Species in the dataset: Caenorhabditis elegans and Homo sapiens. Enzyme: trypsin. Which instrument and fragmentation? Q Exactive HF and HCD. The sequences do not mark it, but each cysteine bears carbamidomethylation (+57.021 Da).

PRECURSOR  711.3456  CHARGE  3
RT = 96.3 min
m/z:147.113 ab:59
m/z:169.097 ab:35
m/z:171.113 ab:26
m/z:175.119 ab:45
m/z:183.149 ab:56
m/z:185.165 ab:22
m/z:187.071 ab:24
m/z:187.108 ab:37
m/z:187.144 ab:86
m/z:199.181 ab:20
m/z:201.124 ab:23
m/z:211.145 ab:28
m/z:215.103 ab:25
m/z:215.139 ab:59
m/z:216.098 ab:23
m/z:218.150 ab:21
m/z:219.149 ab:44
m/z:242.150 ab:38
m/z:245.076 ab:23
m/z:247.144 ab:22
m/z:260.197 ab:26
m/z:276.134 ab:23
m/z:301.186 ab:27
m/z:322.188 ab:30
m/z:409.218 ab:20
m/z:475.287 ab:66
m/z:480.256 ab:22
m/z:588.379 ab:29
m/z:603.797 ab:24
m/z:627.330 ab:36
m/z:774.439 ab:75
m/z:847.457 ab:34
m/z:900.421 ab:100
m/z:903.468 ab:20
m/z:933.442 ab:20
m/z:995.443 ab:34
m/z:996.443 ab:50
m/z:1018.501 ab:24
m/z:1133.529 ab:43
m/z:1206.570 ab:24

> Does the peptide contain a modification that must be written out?
No, nothing to report.

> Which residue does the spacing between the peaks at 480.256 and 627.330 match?
The spacing of 147.074 matches phenylalanine (F), whose residue mass is 147.068.

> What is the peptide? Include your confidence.
LAHSAFSADVDDEGEISQIK, 99%

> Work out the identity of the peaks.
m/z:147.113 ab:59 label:y1
m/z:169.097 ab:35 label:n/a
m/z:171.113 ab:26 label:n/a
m/z:175.119 ab:45 label:n/a
m/z:183.149 ab:56 label:n/a
m/z:185.165 ab:22 label:n/a
m/z:187.071 ab:24 label:n/a
m/z:187.108 ab:37 label:n/a
m/z:187.144 ab:86 label:n/a
m/z:199.181 ab:20 label:n/a
m/z:201.124 ab:23 label:n/a
m/z:211.145 ab:28 label:n/a
m/z:215.103 ab:25 label:n/a
m/z:215.139 ab:59 label:n/a
m/z:216.098 ab:23 label:n/a
m/z:218.150 ab:21 label:n/a
m/z:219.149 ab:44 label:n/a
m/z:242.150 ab:38 label:n/a
m/z:245.076 ab:23 label:n/a
m/z:247.144 ab:22 label:n/a
m/z:260.197 ab:26 label:y2
m/z:276.134 ab:23 label:n/a
m/z:301.186 ab:27 label:n/a
m/z:322.188 ab:30 label:b3
m/z:409.218 ab:20 label:b4
m/z:475.287 ab:66 label:y4
m/z:480.256 ab:22 label:b5
m/z:588.379 ab:29 label:y5
m/z:603.797 ab:24 label:n/a
m/z:627.330 ab:36 label:b6
m/z:774.439 ab:75 label:y7
m/z:847.457 ab:34 label:n/a
m/z:900.421 ab:100 label:b9
m/z:903.468 ab:20 label:y8
m/z:933.442 ab:20 label:n/a
m/z:995.443 ab:34 label:n/a
m/z:996.443 ab:50 label:n/a
m/z:1018.501 ab:24 label:y9
m/z:1133.529 ab:43 label:y10
m/z:1206.570 ab:24 label:n/a